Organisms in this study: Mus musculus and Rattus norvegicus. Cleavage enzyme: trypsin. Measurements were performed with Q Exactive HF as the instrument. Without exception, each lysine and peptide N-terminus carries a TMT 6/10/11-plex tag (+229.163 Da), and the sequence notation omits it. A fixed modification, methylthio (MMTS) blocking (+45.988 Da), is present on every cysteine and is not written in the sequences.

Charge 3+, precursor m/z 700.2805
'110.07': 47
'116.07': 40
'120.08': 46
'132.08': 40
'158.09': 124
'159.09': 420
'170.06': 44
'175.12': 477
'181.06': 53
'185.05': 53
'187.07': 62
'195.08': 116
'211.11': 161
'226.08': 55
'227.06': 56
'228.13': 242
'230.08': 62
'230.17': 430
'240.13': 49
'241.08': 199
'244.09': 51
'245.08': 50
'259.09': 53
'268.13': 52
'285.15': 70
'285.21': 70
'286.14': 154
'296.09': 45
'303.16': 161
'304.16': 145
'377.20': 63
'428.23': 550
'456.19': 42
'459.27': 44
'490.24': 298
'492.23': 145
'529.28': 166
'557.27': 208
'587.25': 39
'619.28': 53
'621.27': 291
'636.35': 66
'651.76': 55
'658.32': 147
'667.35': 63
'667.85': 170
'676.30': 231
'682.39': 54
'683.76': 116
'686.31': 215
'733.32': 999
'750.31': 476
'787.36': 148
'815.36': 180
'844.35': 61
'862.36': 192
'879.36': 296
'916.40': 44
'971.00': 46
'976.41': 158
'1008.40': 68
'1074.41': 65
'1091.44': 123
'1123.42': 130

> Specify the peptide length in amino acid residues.
15 residues in total.

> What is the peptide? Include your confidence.
1. M[+15.9949]DEEEEDNEGGEWER 99%

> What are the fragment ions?
y6 733.32; b2-CH4SO 428.23; y1 175.12; b4 750.31; tag ion 230.17; immonium W 159.09; y3 490.24; b5 879.36; b3 621.27; y5 676.30; b4-CH4SO 686.31; b3-CH4SO 557.27; EE-H2O internal 241.08; y7 862.36; b5-CH4SO 815.36; y8 976.41; y2 304.16; b2 492.23; b7 1123.42; y1-NH3 158.09; y9 1091.44; b6 1008.40; y9-NH3 1074.41; b1 377.20; DN internal 230.08; EG internal 187.07; y7-H2O 844.35; DE-H2O internal 227.06; NE-H2O internal 226.08; y4 619.28; EE internal 259.09; NE internal 244.09; DE internal 245.08